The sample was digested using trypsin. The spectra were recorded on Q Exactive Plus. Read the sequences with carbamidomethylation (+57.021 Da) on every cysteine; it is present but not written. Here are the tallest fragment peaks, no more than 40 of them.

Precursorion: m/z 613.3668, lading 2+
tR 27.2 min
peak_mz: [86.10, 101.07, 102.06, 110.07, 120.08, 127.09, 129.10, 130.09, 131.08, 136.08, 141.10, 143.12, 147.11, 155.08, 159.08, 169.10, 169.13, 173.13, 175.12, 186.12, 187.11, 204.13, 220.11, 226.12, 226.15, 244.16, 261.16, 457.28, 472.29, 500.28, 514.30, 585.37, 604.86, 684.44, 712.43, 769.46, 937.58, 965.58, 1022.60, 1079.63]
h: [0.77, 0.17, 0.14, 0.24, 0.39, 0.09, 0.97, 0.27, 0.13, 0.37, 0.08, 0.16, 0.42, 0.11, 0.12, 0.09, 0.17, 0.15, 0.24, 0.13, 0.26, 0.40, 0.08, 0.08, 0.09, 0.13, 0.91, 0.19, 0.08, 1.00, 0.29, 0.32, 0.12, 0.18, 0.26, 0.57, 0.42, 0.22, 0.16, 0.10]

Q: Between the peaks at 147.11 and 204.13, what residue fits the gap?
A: Observed difference: 57.02. Matching residue: glycine (G). Residue mass: 57.02.

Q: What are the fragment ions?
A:
ion	m/z
b4	500.28
y1-H2O	129.10
y3	261.16
immonium L/I	86.10
b7	769.46
a9	937.58
y1	147.11
y2	204.13
y6	514.30
y1-NH3	130.09
y2-NH3	187.11
b6	712.43
b9	965.58
y5	457.28
a6	684.44
b10	1022.60
immonium E	102.06
y2-H2O	186.12
prec-NH3²⁺	604.86
internal-GP	155.08
b11	1079.63
internal-GP-CO	127.09
a4	472.29

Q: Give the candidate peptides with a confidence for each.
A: RLTEIVGPVGGK (secure, 99%)

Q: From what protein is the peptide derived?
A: Argininosuccinate lyase (PHATRDRAFT_34526, B7FV31), residues 75 to 86.

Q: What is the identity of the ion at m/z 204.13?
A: The identity of the m/z 204.13 peak is y2: the last 2 residues (GK), charge 1+.

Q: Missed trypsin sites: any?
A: n = 1; after R1.

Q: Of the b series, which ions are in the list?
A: b4, b6, b7, b9, b10 and b11.